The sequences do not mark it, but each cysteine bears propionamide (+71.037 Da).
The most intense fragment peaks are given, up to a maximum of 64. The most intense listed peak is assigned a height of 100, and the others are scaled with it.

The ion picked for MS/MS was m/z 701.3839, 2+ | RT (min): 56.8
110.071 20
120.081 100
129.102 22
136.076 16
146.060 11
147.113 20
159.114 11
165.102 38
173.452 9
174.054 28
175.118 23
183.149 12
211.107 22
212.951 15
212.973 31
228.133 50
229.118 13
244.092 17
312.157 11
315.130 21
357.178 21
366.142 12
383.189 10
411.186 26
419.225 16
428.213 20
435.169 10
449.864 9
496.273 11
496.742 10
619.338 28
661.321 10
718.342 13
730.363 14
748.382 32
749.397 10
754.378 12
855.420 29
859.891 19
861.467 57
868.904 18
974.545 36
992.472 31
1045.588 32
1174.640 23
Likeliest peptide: LNEALLESINSAK (near certain, 99%)
Modifications: none; Calculated mass: 1400.7511 Da; Precursor error: +1.5 ppm; Protein's organism: Bos taurus; Observed mass: 1400.753 Da
Fragment matches:
m/z 129.102: y1-H2O
m/z 147.113: y1
m/z 211.107: b2-NH3
m/z 228.133: b2
m/z 315.130: int. NEA
m/z 357.178: b3
m/z 411.186: b4-NH3
m/z 419.225: y4
m/z 428.213: b4
m/z 619.338: y6
m/z 730.363: y7-H2O
m/z 748.382: y7
m/z 861.467: y8
m/z 974.545: y9
m/z 1045.588: y10
m/z 1174.640: y11

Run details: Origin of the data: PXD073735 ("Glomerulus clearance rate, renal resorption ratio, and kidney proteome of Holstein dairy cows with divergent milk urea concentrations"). The sample under study is from Bos taurus. Conditions of this sample: strain: German Holstein; material: kidney cortex and medulla; medium: total mixed ration, 15% crude protein. Enzyme used for proteolysis: trypsin. Instrument: Q Exactive HF.